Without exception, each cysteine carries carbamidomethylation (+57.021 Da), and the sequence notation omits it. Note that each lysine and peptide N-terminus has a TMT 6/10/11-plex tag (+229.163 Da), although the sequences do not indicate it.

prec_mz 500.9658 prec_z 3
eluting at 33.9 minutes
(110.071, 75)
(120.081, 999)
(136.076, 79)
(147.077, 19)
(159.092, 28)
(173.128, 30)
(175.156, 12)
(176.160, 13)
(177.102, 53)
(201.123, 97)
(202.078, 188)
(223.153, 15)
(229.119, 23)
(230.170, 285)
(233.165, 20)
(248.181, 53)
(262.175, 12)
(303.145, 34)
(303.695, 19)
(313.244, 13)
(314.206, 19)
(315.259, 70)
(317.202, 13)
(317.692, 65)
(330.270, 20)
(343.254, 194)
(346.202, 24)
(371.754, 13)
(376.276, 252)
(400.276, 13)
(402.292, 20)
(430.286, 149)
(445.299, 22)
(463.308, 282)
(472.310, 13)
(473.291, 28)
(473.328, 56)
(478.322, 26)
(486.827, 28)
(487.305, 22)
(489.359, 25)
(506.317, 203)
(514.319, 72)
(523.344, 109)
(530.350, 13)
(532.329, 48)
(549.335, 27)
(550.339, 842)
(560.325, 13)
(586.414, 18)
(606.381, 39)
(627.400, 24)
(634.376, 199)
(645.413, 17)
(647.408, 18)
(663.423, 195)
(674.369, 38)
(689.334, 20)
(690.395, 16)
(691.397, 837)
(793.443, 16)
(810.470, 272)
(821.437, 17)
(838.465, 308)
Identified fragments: 120.08 imm F, 136.08 imm Y, 173.13 internal IS-CO, 201.12 internal IS, 223.15 y2-H2O²⁺, 230.17 tag ion, 315.26 a1, 343.25 b1, 376.28 y1, 445.30 y2-H2O, 463.31 y2, 478.32 a2, 506.32 b2, 532.33 y3-H2O, 550.34 y3, 606.38 a3, 634.38 b3, 645.41 y4-H2O, 663.42 y4, 674.37 b4-NH3, 691.40 b4, 810.47 a5, 821.44 b5-NH3, 838.47 b5
Best hit: LYQGFISSK (0.99)
Modifications: only the fixed ones; Monoisotopic mass: 1499.8754 Da; Precursor error: +0.1 ppm; Source protein: Outer membrane protein beta-barrel domain-containing protein (EU348_02110, A0A411DI39); Protein positions: 58-66

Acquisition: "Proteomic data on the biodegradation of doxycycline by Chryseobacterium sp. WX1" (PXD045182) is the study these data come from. Species of origin: Chryseobacterium sp. P567. Recorded for this sample: strain: WX1; material: cells; time: 24 h; medium: doxycycline degradation medium. Peptides were produced with trypsin as the protease. Instrument: Orbitrap Exploris 480 (fragmentation by HCD).